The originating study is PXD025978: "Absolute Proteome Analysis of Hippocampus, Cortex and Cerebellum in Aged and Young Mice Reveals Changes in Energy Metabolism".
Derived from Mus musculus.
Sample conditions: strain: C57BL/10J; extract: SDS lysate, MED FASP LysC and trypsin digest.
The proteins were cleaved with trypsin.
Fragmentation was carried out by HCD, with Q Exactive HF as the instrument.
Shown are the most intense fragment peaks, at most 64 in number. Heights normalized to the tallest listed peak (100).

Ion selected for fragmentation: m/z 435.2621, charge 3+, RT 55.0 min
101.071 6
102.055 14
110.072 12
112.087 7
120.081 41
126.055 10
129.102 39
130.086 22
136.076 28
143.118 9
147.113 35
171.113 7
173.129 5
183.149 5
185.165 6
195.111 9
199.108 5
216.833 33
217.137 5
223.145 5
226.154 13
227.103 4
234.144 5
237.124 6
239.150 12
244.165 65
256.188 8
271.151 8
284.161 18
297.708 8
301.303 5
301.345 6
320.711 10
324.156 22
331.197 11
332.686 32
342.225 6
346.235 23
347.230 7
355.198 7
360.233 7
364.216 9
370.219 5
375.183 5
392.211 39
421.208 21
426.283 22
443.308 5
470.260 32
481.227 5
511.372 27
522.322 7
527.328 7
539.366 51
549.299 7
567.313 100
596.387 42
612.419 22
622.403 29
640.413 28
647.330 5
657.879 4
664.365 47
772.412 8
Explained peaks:
m/z 147.113: y(1)
m/z 244.165: y(2)
m/z 470.260: y(4)
m/z 567.313: y(5)
m/z 284.161: y(5)(2+)
m/z 664.365: y(6)
m/z 332.686: y(6)(2+)
m/z 426.283: b(4)
m/z 539.366: b(5)
m/z 640.413: b(6)
m/z 320.711: b(6)(2+)
m/z 129.102: y(1)-H2O
m/z 130.086: y(1)-NH3
m/z 226.154: y(2)-H2O
m/z 355.198: y(3)-H2O
m/z 549.299: y(5)-H2O
m/z 239.150: b(2)-NH3
m/z 120.081: b(2)-NH3(2+)
m/z 622.403: b(6)-H2O
m/z 360.233: b(7)-H2O(2+)
m/z 511.372: a(5)
m/z 612.419: a(6)
m/z 143.118: int LG-CO
m/z 171.113: int LG
m/z 195.111: int PP
m/z 199.108: int TP
m/z 227.103: int PE
m/z 324.156: int PPE
m/z 421.208: int PPPE
m/z 102.055: imm. E
m/z 112.087: imm. R-NH3
Candidates, best first:
- VRLGLTPPPEPK, probability 99%
Modifications: none
Theoretical neutral mass: 1302.7660 Da
Precursor error: -1.1 ppm
Explained intensity: 69%
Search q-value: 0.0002
Source protein: U4/U6 small nuclear ribonucleoprotein Prp3 (Prpf3, Q922U1)
Location: 464-475
Neutral mass: 1302.764 Da